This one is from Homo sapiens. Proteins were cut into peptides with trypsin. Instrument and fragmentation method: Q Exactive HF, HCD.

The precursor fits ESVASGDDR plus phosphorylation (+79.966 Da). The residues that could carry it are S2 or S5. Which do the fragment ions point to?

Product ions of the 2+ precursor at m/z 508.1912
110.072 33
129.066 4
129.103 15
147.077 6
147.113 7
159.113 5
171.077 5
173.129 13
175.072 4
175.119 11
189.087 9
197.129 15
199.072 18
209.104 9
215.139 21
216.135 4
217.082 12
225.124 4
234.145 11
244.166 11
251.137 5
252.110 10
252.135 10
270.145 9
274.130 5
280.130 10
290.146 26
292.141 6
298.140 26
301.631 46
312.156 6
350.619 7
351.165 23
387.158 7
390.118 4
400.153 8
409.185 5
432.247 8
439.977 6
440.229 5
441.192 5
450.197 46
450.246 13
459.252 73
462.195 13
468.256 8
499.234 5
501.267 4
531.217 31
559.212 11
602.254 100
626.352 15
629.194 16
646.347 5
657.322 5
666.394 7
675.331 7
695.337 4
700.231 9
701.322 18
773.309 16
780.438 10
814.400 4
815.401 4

Evidence: b2 at 217.082, y5 at 629.194 and y6 at 700.231. Fits S5. Does not fit S2. Position of the modification: S5. Written out: ESVAS[Phospho]GDDR.

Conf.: 0.99
Interpreted peaks:
175.12,y1
290.15,y2
462.20,y4
629.19,y5
700.23,y6
350.62,y6^2
400.15,y7^2
217.08,b2
531.22,y5-H3PO4
602.25,y6-H3PO4
301.63,y6-H3PO4^2
701.32,y7-H3PO4
351.17,y7-H3PO4^2
199.07,b2-H2O
298.14,b3-H2O
189.09,a2